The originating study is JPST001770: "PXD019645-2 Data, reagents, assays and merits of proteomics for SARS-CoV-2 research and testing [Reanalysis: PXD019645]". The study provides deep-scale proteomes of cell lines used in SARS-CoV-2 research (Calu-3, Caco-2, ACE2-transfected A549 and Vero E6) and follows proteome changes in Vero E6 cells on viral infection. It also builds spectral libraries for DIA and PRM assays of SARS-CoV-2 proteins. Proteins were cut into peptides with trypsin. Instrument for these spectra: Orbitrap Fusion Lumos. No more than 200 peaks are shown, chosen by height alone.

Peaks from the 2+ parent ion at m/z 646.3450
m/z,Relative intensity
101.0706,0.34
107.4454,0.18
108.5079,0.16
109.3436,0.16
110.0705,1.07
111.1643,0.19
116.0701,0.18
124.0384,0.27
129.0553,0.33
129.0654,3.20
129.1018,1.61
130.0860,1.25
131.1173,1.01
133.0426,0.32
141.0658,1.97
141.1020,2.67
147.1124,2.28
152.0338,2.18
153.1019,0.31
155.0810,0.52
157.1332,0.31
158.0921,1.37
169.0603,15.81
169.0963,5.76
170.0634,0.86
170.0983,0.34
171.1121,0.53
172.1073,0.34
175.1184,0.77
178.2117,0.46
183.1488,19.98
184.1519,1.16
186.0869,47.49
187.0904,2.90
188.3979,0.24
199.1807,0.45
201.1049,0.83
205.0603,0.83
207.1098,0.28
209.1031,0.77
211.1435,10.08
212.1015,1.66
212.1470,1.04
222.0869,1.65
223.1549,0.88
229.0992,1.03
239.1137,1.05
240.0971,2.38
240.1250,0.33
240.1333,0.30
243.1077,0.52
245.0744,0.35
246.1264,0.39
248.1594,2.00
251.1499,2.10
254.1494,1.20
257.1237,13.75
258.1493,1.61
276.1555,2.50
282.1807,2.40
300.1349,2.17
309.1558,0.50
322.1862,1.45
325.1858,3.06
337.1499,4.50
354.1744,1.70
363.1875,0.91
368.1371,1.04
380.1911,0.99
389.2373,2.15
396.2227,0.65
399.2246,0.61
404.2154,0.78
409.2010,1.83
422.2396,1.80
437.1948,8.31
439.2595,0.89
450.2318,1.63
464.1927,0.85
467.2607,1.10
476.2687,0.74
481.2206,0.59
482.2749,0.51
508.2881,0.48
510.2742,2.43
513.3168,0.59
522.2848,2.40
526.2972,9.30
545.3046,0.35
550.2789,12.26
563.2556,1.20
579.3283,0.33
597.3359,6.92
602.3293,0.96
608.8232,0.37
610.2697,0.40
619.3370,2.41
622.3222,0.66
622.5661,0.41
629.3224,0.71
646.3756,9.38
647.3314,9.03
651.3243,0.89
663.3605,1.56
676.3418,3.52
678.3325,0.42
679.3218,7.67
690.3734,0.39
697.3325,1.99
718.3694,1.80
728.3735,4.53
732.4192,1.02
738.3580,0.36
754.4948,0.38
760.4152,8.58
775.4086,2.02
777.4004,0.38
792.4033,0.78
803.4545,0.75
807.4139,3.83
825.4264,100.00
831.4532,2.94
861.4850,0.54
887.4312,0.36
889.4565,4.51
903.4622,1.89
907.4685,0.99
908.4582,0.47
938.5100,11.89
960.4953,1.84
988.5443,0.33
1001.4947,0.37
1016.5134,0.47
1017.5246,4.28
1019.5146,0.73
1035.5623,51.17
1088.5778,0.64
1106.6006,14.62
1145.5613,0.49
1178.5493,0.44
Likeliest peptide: GQAPLPMAHIEK
Posterior probability: 0.99
Mods: none | Formula: C57H94N16O16S | Error: +0.0 ppm | Observed mass: 1290.675 Da
Assignments:
y1 147.1124
y2 276.1555
y3 389.2373
y4 526.2972
y5 597.3359
y6 728.3735
y7 825.4264
y8 938.5100
y9 1035.5623
y10 1106.6006
b2 186.0869
b3 257.1237
b4 354.1744
b5 467.2607
y1-H2O 129.1018
y1-NH3 130.0860
y4-H2O 508.2881
y5-H2O 579.3283
y7-H2O 807.4139
y7-H2O 2+ 404.2154
y11-H2O 2+ 608.8232
b2-NH3 169.0603
b3-H2O 239.1137
b3-NH3 240.0971
b4-NH3 337.1499
b5-NH3 450.2318
b7-NH3 678.3325
a2 158.0921
internal-AP-CO 141.1020
internal-AP 169.0963
internal-PL-CO 183.1488
internal-PM-CO 201.1049
internal-AH 209.1031
internal-PL 211.1435
internal-HI-CO 223.1549
internal-PM 229.0992
internal-HI 251.1499
internal-APL 282.1807
internal-PMA 300.1349
internal-AHI 322.1862
internal-HIE 380.1911
internal-PMAH 437.1948
internal-PLPMA 510.2742
internal-PMAHI 550.2789
internal-PLPMAH 647.3314
internal-PMAHIE 679.3218
Q immonium 101.0706
H immonium 110.0705
b2-NH3 13C 170.0634
internal-AP 13C 170.0983
internal-PL-CO 13C 184.1519
b2 13C 187.0904
internal-PL 13C 212.1470